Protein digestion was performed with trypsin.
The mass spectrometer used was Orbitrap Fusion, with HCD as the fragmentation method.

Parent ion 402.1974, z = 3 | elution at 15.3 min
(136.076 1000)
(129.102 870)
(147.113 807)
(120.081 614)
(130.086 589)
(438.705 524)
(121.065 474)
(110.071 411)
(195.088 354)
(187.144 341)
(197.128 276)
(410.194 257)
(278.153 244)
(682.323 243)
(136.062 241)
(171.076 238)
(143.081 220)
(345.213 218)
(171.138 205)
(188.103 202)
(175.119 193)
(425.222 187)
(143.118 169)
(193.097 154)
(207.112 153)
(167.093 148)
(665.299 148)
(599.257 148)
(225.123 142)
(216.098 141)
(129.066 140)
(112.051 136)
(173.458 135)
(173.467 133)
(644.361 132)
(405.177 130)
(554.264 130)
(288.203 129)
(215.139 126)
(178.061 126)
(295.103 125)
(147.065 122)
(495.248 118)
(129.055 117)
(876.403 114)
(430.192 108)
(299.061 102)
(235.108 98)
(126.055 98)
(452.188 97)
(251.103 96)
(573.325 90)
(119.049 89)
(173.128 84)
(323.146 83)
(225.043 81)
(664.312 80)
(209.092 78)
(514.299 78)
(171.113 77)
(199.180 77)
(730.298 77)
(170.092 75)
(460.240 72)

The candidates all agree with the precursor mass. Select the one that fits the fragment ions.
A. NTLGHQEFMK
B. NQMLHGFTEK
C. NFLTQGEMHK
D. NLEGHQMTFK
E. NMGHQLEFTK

Option: A; peptide: NTLGHQEFMK.

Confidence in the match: confident
Identified fragments: 147.113 (y1) | 278.153 (y2) | 425.222 (y3) | 554.264 (y4) | 682.323 (y5) | 410.194 (y6++) | 876.403 (y7) | 438.705 (y7++) | 495.248 (y8++) | 216.098 (b2) | 129.102 (y1-H2O) | 130.086 (y1-NH3) | 664.312 (y5-H2O) | 665.299 (y5-NH3) | 430.192 (y7-NH3++) | 188.103 (a2) | 323.146 (GHQ internal) | 405.177 (QEF internal) | 452.188 (GHQE internal) | 110.071 (H immonium) | 120.081 (F immonium)